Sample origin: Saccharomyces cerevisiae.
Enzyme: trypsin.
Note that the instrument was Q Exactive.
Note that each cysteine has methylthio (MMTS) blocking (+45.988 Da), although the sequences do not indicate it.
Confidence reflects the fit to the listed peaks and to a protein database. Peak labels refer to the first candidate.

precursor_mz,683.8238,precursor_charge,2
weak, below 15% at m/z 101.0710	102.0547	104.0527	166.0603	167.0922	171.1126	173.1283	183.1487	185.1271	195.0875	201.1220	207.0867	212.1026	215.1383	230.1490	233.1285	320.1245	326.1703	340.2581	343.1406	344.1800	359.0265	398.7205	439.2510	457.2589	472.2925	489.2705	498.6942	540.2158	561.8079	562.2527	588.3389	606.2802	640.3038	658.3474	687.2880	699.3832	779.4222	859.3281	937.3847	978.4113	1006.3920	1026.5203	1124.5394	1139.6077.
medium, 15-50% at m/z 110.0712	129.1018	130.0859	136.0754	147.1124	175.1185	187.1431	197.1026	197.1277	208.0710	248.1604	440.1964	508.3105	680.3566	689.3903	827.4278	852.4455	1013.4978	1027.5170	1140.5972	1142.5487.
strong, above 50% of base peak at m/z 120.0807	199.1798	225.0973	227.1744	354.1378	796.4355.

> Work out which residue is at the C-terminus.
Lysine, K.

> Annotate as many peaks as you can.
{"y1": 147.1124, "y2": 248.1604, "y4": 508.3105, "y6": 680.3566, "y7": 827.4278, "y8": 1013.4978, "y9": 1142.5487, "y10^2+": 640.3038, "b2": 225.0973, "b3": 354.1378, "b4": 540.2158, "b5": 687.2880, "b7": 859.3281, "b8": 1006.3920, "y1-H2O": 129.1018, "y1-NH3": 130.0859, "y2-H2O": 230.1490, "y9-H2O": 1124.5394, "b2-H2O": 207.0867, "a2": 197.1026, "a8": 978.4113, "int. FGD": 320.1245, "imm(E)": 102.0547, "imm(H)": 110.0712, "imm(F)": 120.0807}

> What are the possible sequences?
SHEWFGDFITK
Confidence: 0.99

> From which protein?
CTP-dependent diacylglycerol kinase 1 (DGK1, Q12382), residues 61 to 71.

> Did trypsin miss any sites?
No site was missed.

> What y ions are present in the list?
y1, y2, y4, y6, y7, y8, y9 and y10.